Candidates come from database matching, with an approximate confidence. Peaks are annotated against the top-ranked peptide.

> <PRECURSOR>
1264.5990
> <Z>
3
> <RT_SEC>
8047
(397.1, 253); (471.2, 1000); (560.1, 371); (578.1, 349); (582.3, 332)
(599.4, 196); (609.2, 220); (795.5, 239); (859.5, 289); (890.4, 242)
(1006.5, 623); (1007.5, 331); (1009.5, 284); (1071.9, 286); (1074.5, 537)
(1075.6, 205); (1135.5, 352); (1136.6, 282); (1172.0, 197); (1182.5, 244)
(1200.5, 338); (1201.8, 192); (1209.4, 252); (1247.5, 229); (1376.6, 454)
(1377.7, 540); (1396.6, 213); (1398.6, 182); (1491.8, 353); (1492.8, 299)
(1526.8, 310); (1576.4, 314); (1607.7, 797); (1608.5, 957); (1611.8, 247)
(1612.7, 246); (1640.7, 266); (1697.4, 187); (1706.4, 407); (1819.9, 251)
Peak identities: y5 = 471.2, b5 = 578.1, y6 = 599.4, y8 = 859.5, y9 = 1006.5, y9 iso1 = 1007.5, y19^2 = 1071.9, y10 = 1135.5, y10 iso1 = 1136.6, y12 = 1376.6, y13 = 1491.8, y13 iso1 = 1492.8, y29^2 = 1607.7
Plausible peptides:
1. YSMPVPMM[Oxidation]NIINGGEHADNNVDIQEFM[Oxidation]IQPVGAK | 0.55
2. YSMPVPM[Oxidation]MNIINGGEHADNNVDIQEFM[Oxidation]IQPVGAK | 0.35
The site of the modification is ambiguous.
Species: Escherichia coli

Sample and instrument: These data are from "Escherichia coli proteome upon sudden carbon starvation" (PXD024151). The sample is from Escherichia coli. Conditions of this sample: material: cells. Protein cleavage by trypsin. Precursors were fragmented using CID; instrument: LTQ Orbitrap Elite. The fragment scans are low resolution (about ±0.5 m/z).